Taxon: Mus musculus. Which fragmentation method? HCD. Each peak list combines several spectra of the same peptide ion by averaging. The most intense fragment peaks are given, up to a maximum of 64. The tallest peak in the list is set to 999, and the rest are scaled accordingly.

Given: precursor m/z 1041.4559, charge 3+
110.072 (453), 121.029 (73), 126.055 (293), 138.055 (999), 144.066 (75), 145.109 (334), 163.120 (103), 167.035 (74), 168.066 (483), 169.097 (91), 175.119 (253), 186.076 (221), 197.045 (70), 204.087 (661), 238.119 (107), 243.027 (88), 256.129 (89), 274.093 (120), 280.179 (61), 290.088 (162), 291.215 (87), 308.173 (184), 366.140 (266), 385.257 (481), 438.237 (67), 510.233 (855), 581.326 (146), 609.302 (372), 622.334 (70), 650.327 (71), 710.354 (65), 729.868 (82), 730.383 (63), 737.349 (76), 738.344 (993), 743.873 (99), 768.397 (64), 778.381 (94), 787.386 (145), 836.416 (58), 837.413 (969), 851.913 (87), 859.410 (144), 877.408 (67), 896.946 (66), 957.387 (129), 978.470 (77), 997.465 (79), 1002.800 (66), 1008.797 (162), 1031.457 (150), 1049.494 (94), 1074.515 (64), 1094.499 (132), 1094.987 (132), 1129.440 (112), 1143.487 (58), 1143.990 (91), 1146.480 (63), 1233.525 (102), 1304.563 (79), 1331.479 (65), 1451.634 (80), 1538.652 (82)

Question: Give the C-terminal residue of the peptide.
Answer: Arginine, R.

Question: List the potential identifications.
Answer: [iTRAQ4plex]-YSDVEVPASVTGHSFASDGDSGTC[Carbamidomethyl]S[Phospho]PLR (85%); else [iTRAQ4plex]-YSDVEVPASVTGHSFASDGDS[Phospho]GTC[Carbamidomethyl]SPLR (10%); else [iTRAQ4plex]-YSDVEVPASVTGHSFASDGDSGT[Phospho]C[Carbamidomethyl]SPLR (5%)

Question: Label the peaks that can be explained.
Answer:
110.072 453 immonium H
121.029 73 ?
126.055 293 ?
138.055 999 ?
144.066 75 ?
145.109 334 intact tag
163.120 103 ?
167.035 74 ?
168.066 483 ?
169.097 91 int(PA)
175.119 253 y1
186.076 221 ?
197.045 70 ?
204.087 661 ?
238.119 107 int(PAS-H2O)
243.027 88 ?
256.129 89 int(PAS)
274.093 120 ?
280.179 61 a1
290.088 162 ?
291.215 87 ?
308.173 184 b1
366.140 266 ?
385.257 481 y3
438.237 67 ?
510.233 855 b3
581.326 146 ?
609.302 372 b4
622.334 70 ?
650.327 71 ?
710.354 65 a5
729.868 82 ?
730.383 63 ?
737.349 76 ?
738.344 993 b5
743.873 99 b13²⁺
768.397 64 ?
778.381 94 b14-H2O²⁺
787.386 145 b14²⁺
836.416 58 ?
837.413 969 b6
851.913 87 b15-H2O²⁺
859.410 144 y8-H3PO4
877.408 67 ?
896.946 66 ?
957.387 129 y8
978.470 77 ?
997.465 79 b18²⁺
1002.800 66 ?
1008.797 162 parent-H3PO4³⁺
1031.457 150 y10-H3PO4
1049.494 94 ?
1074.515 64 b9-H2O
1094.499 132 y22-H3PO4²⁺
1094.987 132 y22-H3PO4²⁺ M+1
1129.440 112 y10
1143.487 58 y22²⁺
1143.990 91 y22²⁺ M+1
1146.480 63 y11-H3PO4
1233.525 102 y12-H3PO4
1304.563 79 y13-H3PO4
1331.479 65 ?
1451.634 80 y14-H3PO4
1538.652 82 y15-H3PO4

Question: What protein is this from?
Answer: Alpha-adducin (Add1, Q9QYC0), residues 407 to 434.